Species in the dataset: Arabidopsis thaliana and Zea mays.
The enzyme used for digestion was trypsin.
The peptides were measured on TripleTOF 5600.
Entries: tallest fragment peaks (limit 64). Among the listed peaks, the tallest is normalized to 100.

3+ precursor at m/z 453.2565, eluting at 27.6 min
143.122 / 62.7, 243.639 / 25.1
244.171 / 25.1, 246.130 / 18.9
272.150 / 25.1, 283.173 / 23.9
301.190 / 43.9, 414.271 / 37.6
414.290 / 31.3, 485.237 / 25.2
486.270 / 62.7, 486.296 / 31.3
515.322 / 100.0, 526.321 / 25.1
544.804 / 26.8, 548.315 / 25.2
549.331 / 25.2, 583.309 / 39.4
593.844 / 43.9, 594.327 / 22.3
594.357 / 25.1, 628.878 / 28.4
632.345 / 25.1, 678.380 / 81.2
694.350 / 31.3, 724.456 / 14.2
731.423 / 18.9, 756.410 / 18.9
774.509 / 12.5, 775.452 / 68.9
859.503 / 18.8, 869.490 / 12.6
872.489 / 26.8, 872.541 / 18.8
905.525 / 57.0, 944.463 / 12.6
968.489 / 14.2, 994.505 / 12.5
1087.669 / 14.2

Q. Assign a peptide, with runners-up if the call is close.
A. TLRDPPYTLGPK
P(correct): 0.99

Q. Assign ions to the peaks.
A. y2 = 244.171 | y3 = 301.190 | y4 = 414.271 | y5 = 515.322 | y6 = 678.380 | y7 = 775.452 | y8 = 872.489 | y11++ = 628.878 | b4 = 486.270 | b4++ = 243.639 | b5 = 583.309 | b8 = 944.463 | y3-H2O = 283.173 | y9-H2O++ = 485.237